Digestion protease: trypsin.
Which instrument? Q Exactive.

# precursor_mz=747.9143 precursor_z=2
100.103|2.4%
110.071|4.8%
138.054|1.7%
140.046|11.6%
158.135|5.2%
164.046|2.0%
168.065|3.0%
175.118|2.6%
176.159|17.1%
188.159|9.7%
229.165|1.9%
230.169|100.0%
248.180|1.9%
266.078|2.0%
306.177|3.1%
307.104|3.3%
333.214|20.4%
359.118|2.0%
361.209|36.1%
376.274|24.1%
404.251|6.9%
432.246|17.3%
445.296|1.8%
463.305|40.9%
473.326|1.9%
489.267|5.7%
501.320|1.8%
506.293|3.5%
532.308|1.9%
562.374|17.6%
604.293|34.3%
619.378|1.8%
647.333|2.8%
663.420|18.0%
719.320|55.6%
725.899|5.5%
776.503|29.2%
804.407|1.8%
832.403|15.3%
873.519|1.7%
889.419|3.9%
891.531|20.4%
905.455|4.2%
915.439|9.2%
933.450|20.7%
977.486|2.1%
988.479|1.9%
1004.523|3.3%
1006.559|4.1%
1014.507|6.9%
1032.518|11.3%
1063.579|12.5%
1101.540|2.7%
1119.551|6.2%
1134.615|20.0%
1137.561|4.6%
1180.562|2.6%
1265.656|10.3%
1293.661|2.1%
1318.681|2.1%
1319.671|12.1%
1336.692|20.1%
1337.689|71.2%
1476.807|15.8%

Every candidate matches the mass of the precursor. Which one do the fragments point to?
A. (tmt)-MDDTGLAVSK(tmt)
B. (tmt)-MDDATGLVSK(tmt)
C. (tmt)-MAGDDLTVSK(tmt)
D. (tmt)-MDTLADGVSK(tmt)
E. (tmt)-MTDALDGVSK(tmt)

C, that is, (tmt)-MAGDDLTVSK(tmt). b and y ions matched: 8 for A, 8 for B, 18 for C, 8 for D and 8 for E.

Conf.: near certain, 99%
Peaks accounted for: intact tag at 230.169, b5 at 719.320, y2 at 463.305, b1 at 361.209, b4 at 604.293, y5 at 776.503, y1 at 376.274, b7 at 933.450, a1 at 333.214, y6 at 891.531, y9 at 1134.615, y4 at 663.420, y3 at 562.374, b2 at 432.246, b6 at 832.403, y8 at 1063.579, b8 at 1032.518, b7-H2O at 915.439, b8-H2O at 1014.507, a2 at 404.251, b9 at 1119.551, b3 at 489.267, a7 at 905.455, y7 at 1006.559, a8 at 1004.523, b9-H2O at 1101.540, internal AGDD at 359.118, y2-H2O at 445.296, a6 at 804.407, y6-H2O at 873.519